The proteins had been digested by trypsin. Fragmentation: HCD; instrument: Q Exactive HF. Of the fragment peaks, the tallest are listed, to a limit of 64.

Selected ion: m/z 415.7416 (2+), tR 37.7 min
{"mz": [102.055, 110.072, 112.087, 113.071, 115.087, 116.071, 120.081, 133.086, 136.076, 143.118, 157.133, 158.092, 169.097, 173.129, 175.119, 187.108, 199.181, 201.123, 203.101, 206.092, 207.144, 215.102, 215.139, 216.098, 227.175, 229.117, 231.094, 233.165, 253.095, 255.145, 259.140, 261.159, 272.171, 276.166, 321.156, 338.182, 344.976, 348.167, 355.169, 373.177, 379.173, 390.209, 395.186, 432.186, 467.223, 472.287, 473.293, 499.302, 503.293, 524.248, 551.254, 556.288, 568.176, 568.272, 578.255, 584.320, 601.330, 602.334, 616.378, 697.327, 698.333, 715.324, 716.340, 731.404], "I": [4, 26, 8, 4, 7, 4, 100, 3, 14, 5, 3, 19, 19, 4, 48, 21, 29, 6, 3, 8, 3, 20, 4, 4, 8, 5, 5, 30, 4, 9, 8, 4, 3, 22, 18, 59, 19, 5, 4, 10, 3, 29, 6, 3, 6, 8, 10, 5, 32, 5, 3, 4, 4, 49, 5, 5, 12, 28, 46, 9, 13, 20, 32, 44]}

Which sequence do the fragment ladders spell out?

The precursor ion at m/z 415.7416 carries charge 2+, so its neutral mass is 829.469 Da.

y series from the C-terminal end, starting value H2O + H+ (19.018):
y1 175.119: +156.101 = R
y2 276.166: +101.047 = T
y3 390.209: +114.043 = N
y4 503.293: +113.084 = L/I
y5 616.378: +113.085 = L/I
y6 731.404: +115.026 = D
Subtract the last y ion from the whole peptide (MH+): 99.07 = V

The matching sequence is VDLINTR, which has a calculated mass of 829.466 Da. The masses do not tell L from I, so that choice is not read from the ladders.

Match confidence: near certain, 99%
Interpreted peaks: 175.119 [y1], 616.378 [y5], 731.404 [y6], 503.293 [y4], 390.209 [y3], 276.166 [y2], 187.108 [a2], 215.102 [b2], 158.092 [y1-NH3], 112.087 [Imm-R-NH3], 259.140 [y2-NH3]